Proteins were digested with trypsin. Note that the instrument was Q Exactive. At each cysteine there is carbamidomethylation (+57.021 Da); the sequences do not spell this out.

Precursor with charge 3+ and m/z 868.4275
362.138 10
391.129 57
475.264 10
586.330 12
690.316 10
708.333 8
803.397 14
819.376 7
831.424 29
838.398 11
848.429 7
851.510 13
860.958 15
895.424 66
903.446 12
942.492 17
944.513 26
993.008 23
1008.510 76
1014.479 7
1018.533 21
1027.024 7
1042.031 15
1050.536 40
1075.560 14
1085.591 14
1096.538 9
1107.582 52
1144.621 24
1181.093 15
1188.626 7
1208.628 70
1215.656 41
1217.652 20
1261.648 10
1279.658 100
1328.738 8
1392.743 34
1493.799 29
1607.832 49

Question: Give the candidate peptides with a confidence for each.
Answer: {"DQM[+15.9949]IDTYLNTLATVLGSM[+15.9949]EEAKK": 0.99}

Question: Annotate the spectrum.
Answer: y12 1279.66, y9 1008.51, y11 1208.63, y8 895.42, b3 391.13, y10 1107.58, y15 1607.83, y12-CH4SO 1215.66, y19²⁺ 1050.54, y13 1392.74, y14 1493.80, y8-CH4SO 831.42, y9-CH4SO 944.51, y11-CH4SO 1144.62, y18²⁺ 993.01, y19-CH4SO²⁺ 1018.53, y17²⁺ 942.49, y16²⁺ 860.96, y19-NH3²⁺ 1042.03, y5-H2O 586.33, y7 838.40, y12-H2O 1261.65, y13-CH4SO 1328.74

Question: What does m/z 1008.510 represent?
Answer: mz=1008.510; ion=y9; description=the last 9 residues (LGSMEEAKK), charge 1+